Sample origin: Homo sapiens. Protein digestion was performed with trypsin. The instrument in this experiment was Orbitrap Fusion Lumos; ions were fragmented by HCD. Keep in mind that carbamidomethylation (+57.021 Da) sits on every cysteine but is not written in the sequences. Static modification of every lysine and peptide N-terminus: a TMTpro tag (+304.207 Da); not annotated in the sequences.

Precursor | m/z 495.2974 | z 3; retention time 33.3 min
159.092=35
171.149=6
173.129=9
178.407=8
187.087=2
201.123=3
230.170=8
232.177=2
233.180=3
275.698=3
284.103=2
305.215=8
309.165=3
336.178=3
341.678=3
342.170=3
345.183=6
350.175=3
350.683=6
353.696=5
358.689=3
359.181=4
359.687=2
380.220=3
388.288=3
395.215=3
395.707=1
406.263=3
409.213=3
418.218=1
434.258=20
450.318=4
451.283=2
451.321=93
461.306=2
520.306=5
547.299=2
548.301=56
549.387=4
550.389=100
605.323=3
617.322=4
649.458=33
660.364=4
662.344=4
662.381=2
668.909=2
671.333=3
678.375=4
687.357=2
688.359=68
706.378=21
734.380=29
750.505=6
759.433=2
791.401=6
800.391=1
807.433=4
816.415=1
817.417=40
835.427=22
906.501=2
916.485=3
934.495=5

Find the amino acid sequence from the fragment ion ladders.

The neutral mass of the precursor (m/z 495.2974, 3+) is 1482.870 Da.

y ladder as read from the C-terminus, with water plus a proton (19.018) as the base:
y1 451.321: +432.303 = K(+304.21)
y2 550.389: +99.068 = V
y3 649.458: +99.069 = V
y4 750.505: +101.047 = T
MH+ - last y ion: 733.37 = a gap that this step does not resolve

b series, N-terminal end first, starting from the mass of a proton (1.007):
b1 434.258: +433.251 = E with the terminal +304.21
b2 548.301: +114.043 = N
b3 734.380: +186.079 = W
b4 835.427: +101.047 = T
b5 934.495: +99.068 = V
The gap from the last b ion to the whole peptide (MH+, less water) is 531.37, which corresponds to a mass that would fit K(+304.21) + V

The peptide in the match is ENWTVVK, at 1482.869 Da by calculation.

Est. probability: 99%
Interpreted peaks:
mz,ion
159.092,Imm-W
173.129,internal TV-CO
201.123,internal TV
275.698,y2^2+
305.215,cleaved tag
406.263,a1
434.258,b1
451.321,y1
520.306,a2
548.301,b2
550.389,y2
649.458,y3
734.380,b3
750.505,y4
807.433,a4
817.417,b4-H2O
835.427,b4
906.501,a5
916.485,b5-H2O
934.495,b5